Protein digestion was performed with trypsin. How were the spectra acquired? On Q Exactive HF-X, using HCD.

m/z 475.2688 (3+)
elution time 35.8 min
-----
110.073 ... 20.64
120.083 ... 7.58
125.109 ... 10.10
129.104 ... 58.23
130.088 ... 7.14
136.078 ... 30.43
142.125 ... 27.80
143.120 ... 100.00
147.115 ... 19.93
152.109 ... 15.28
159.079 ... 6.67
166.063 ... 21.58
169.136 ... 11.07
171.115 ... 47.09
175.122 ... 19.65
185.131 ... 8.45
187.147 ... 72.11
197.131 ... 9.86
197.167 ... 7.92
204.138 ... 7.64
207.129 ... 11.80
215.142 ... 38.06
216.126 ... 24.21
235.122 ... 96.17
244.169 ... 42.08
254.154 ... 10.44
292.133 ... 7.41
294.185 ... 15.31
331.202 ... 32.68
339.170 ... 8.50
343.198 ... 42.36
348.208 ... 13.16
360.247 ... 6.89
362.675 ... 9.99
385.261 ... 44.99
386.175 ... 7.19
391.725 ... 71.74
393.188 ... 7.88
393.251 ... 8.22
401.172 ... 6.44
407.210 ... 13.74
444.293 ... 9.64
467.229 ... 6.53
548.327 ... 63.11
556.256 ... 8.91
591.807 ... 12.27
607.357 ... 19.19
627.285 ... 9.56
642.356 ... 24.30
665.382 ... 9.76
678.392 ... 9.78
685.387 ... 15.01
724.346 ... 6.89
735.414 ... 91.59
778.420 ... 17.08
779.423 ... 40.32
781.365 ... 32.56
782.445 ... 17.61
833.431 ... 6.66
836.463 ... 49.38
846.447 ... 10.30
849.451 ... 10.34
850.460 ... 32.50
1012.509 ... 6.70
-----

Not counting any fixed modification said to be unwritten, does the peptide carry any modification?
No modifications to list.

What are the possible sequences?
KLAVDDPHYPLR
Conf.: 0.95
Next best: KLAVDDPHYPIR (prob. 0.05)
Leucine and isoleucine cannot be told apart here.

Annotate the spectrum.
y6(2+) (391.725), y4 (548.327), y3 (385.261), y5(2+) (343.198), immonium Y (136.078), b6 (642.356), immonium H (110.073), y1 (175.122), y6 (782.445), y5 (685.387), y10(2+) (591.807), y8 (1012.509), internal AVDD (401.172)
Likely also present: GIGPAYMDK, 2+, precursor 476.24. Ions: y1 (147.115), b2 (171.115), y3 (393.188), y4 (556.256), y6 (724.346), y7 (781.365)